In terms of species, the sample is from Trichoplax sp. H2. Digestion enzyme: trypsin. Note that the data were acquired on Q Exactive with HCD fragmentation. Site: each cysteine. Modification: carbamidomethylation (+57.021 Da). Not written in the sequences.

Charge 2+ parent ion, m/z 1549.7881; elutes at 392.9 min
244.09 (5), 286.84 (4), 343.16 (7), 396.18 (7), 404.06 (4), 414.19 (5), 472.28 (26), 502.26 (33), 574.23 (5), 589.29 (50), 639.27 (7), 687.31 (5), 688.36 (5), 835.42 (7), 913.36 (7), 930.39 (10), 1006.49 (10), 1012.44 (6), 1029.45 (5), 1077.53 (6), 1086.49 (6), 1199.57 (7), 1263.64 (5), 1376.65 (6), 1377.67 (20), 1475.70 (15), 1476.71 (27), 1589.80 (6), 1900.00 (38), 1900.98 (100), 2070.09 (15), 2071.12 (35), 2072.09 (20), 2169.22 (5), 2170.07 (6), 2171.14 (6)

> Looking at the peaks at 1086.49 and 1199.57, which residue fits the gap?
Here the gap is 113.08, a match for leucine or isoleucine (L/I) with its residue mass of 113.08.

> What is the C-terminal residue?
Arginine, symbol R.

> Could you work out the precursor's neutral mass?
3097.562 Da, from (m/z − 1.00728) × 2.

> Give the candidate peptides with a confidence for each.
AVDQCLNEVGLPTLIVNNAAGNFVSPTER (99%)

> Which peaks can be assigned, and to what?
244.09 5 int. DQ
286.84 4 ?
343.16 7 int. VDQ
396.18 7 b4-H2O
404.06 4 ?
414.19 5 b4
472.28 26 ?
502.26 33 y4
574.23 5 b5
589.29 50 y5
639.27 7 ?
687.31 5 b6
688.36 5 y6
835.42 7 y7
913.36 7 b8-NH3
930.39 10 b8
1006.49 10 y9
1012.44 6 b9-NH3
1029.45 5 b9
1077.53 6 y10
1086.49 6 b10
1199.57 7 b11
1263.64 5 ?
1376.65 6 y13
1377.67 20 ?
1475.70 15 y14
1476.71 27 y14 M+1
1589.80 6 ?
1900.00 38 y18
1900.98 100 ?
2070.09 15 y20
2071.12 35 ?
2072.09 20 ?
2169.22 5 ?
2170.07 6 ?
2171.14 6 ?

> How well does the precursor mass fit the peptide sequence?
The theoretical m/z is 1549.7824, which gives an error of +3.7 ppm.

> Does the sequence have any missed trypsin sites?
No.

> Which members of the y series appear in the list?
y4, y5, y6, y7, y9, y10, y13, y14, y18 and y20.

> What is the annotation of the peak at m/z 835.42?
The ion at m/z 835.42 is y7, corresponding to the last 7 residues (FVSPTER), charge 1+.